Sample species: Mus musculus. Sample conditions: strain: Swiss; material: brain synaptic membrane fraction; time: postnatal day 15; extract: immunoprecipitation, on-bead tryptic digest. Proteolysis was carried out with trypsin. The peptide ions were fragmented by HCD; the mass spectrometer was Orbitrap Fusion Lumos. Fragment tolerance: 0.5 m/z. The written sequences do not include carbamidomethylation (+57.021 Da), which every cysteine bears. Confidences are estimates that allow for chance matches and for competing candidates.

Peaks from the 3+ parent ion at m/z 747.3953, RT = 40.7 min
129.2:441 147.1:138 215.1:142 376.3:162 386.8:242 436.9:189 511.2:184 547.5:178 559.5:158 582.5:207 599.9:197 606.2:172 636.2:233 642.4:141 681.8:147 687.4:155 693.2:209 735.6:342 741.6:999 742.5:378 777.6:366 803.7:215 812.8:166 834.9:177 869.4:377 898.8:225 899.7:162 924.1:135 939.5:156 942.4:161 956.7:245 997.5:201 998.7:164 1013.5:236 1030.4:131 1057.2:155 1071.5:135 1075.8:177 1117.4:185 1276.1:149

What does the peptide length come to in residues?
Number of residues: 21.

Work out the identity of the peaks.
215.1 = y2-NH3 | 376.3 = y4 | 436.9 = y8++ | 559.5 = y11++ | 599.9 = y17+++ | 606.2 = b11++ | 636.2 = y6 | 687.4 = b6 | 735.6 = y7 | 741.6 = precursor-H2O+++ | 777.6 = y15++ | 834.9 = y16++ | 869.4 = a8 | 898.8 = y17++ | 924.1 = b17-H2O++ | 956.7 = y18++ | 1013.5 = y19++ or y10-NH3 | 1030.4 = y10 | 1117.4 = y11

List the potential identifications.
  KSLDKDPLLLSGTHVMEGSGR (almost certain)

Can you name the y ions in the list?
y4, y6, y7, y8, y10, y11, y15, y16, y17 and y18.

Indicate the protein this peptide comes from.
Plasma membrane calcium-transporting ATPase 1 (Atp2b1, G5E829), residues 252 to 272.